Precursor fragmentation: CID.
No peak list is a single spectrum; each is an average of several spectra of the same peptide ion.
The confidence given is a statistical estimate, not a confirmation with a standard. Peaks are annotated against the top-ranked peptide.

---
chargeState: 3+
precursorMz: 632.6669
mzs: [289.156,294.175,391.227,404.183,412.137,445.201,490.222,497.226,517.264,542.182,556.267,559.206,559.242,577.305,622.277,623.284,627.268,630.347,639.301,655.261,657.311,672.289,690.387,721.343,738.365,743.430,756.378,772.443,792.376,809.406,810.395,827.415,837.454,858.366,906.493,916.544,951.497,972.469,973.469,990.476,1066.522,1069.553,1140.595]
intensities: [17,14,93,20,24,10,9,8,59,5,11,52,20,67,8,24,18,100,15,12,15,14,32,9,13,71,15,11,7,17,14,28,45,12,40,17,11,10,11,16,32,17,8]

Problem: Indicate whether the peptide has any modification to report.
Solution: No modifications to list.

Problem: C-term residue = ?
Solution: Arginine, R.

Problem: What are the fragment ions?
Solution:
y2: 289.156
y3: 404.183
int(VAYY): 497.226
y4: 517.264
b5: 556.267
y5: 630.347
b6-18: 639.301
b6: 657.311
b7-18: 738.365
y6: 743.430
b7: 756.378
b8-18: 809.406
b8-17: 810.395
b8: 827.415
y7: 906.493
b9-18: 972.469
b9-18 isotope: 973.469
b9: 990.476
y8: 1069.553
y9: 1140.595

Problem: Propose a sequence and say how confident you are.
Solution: {"LQNEATVAYYLLLDNR": "99%"}